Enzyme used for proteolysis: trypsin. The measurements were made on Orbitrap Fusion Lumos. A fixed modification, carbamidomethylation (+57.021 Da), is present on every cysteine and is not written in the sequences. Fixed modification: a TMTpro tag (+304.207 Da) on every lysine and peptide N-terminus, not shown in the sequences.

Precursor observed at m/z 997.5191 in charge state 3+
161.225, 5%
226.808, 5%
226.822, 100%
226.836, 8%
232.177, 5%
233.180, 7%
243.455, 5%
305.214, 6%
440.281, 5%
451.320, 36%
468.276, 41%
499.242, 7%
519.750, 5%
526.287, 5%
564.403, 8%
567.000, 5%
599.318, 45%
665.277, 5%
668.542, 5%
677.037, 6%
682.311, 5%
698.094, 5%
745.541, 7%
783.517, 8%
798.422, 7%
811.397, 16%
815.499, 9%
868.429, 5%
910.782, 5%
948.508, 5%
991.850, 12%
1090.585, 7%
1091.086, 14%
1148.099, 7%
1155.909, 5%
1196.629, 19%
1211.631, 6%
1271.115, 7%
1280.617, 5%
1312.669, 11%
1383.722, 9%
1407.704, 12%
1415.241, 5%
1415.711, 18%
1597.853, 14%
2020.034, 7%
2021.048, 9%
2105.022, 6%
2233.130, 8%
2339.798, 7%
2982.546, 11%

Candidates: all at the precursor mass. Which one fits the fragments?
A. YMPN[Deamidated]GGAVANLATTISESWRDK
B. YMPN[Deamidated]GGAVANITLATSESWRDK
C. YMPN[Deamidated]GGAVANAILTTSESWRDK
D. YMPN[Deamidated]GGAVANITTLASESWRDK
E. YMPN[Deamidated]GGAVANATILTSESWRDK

Best fit: B
Tally of matched b and y ions: 12 for A, 14 for B, 12 for C, 12 for D and 12 for E.

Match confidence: 0.99
Peak identities: intact tag 305.21 | a1 440.28 | y1 451.32 | b1 468.28 | b2 599.32 | b4 811.40 | b5 868.43 | y14^2 948.51 | precursor-17^3 991.85 | y18^2 1090.59 | y18^2 M+1 1091.09 | y19^2 1148.10 | y20^2 1196.63 | y7 1211.63 | b10 1280.62 | y8 1312.67 | y9 1383.72 | y11 1597.85